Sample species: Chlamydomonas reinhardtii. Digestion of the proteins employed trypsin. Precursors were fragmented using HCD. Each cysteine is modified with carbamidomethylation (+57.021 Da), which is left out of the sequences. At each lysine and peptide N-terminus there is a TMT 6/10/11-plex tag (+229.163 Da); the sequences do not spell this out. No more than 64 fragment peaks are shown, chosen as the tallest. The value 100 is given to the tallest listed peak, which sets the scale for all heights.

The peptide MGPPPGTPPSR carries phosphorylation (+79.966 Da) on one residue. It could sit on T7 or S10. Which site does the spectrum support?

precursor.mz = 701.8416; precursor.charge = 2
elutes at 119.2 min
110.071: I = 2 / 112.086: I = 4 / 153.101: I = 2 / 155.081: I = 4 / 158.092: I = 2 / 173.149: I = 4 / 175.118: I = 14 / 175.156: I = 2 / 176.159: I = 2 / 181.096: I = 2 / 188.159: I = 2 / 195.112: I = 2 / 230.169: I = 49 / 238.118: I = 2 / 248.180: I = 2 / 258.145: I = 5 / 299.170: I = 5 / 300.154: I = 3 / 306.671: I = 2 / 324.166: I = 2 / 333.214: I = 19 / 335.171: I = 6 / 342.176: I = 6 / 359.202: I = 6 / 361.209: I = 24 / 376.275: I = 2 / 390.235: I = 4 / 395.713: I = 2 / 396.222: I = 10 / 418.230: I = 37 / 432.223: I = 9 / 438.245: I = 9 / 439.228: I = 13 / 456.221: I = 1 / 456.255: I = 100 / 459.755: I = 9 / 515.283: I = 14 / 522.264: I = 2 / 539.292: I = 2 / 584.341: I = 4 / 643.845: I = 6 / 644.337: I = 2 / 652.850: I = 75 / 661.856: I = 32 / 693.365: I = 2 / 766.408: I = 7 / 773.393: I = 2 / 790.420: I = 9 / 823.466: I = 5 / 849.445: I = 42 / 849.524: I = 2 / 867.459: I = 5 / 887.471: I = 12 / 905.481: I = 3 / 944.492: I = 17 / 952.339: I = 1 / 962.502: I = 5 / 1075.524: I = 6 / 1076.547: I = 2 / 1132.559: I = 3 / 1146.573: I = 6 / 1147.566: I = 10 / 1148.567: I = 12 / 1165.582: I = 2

The observation of y3 at 359.202 and y4 at 456.255 is consistent with T7 and inconsistent with S10. Localized to T7: MGPPPGT[Phospho]PPSR.

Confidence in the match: very strong
Assigned peaks:
112.086 → imm(R-17)
155.081 → int. GP
158.092 → y1-17
175.118 → y1
195.112 → int. PP
230.169 → intact tag
333.214 → a1
342.176 → y3-17
359.202 → y3
361.209 → b1
390.235 → a2
395.713 → y8-98^2
418.230 → b2
438.245 → y4-18
439.228 → y4-17
456.255 → y4
515.283 → b3
539.292 → y5-98
652.850 → precursor-98^2
693.365 → y7-98
766.408 → b6
790.420 → y8-98
849.445 → b7-98
887.471 → y9-98
944.492 → y10-98